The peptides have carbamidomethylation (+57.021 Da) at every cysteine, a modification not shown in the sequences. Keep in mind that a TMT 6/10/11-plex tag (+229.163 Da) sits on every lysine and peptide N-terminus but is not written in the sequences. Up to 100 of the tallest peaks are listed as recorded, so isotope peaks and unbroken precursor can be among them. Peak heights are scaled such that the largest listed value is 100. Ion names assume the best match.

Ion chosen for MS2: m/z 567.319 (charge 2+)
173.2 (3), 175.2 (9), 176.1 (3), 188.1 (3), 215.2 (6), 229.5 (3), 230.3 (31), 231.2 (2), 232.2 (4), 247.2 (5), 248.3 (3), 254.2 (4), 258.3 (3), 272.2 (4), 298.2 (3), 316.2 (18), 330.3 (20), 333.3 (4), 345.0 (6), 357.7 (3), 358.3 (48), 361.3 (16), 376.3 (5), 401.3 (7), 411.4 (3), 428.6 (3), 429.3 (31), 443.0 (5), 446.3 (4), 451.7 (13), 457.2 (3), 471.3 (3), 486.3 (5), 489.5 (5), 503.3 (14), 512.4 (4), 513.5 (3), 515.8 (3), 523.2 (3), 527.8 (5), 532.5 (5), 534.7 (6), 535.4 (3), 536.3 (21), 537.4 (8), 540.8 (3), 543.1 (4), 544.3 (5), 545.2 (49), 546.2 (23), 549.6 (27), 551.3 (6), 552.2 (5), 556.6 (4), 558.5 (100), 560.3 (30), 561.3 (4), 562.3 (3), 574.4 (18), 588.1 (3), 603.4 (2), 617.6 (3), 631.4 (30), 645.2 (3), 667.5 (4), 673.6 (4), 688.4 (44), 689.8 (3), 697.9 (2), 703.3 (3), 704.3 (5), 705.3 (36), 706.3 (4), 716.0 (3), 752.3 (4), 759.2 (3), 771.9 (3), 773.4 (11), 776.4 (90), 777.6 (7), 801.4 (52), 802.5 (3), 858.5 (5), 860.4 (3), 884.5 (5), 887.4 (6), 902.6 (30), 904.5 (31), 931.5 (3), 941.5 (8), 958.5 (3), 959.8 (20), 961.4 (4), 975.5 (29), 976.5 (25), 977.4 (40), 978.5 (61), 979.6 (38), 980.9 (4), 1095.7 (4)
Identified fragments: y(1) +R at 175.2; y(2) +G at 232.2; y(3) +T at 333.3; y(4) +L at 446.3; y(5) +G at 503.3; y(6) +A at 574.4; y(7) +M at 705.3; y(8) +A at 776.4; b(1) +Q at 358.3; b(2) +A at 429.3; b(3) +M at 560.3; b(4) +A at 631.4; b(5) +G at 688.4; b(6) +L at 801.4; b(7) +T at 902.6; y(3)-NH3 at 316.2; y(5)-NH3 at 486.3; b(7)-H2O at 884.5; b(8)-H2O at 941.5; a(1) at 330.3; a(2) at 401.3; a(4) at 603.4; a(6) at 773.4; a(8) at 931.5; precursor-H2O²⁺ at 558.5; b(3) 13C at 561.3; y(7) 13C at 706.3; y(8) 13C at 777.6; b(6) 13C at 802.5
Ranking:
- QAMAGLTGR (prob. 99%)
Modified residues: only the fixed ones; Chemical formula: C44[13C]4H85N14[15N]O14S; Calculated mass: 1132.6226 Da; Share of listed intensity explained: 50%; Bonds covered: 8 of 8; Measured neutral mass: 1132.623 Da; Residues whose order the peaks leave open: none

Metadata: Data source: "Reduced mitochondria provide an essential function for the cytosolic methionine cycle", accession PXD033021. Sample: Paratrimastix pyriformis. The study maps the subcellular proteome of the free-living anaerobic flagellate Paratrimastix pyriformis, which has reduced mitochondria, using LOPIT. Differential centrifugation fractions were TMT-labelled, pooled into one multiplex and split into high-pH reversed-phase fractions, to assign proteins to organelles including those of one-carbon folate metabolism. Digest: trypsin. The mass spectrometer used was Orbitrap Fusion, with CID as the fragmentation method. Fragments were measured at unit resolution, so match them within 0.5 m/z.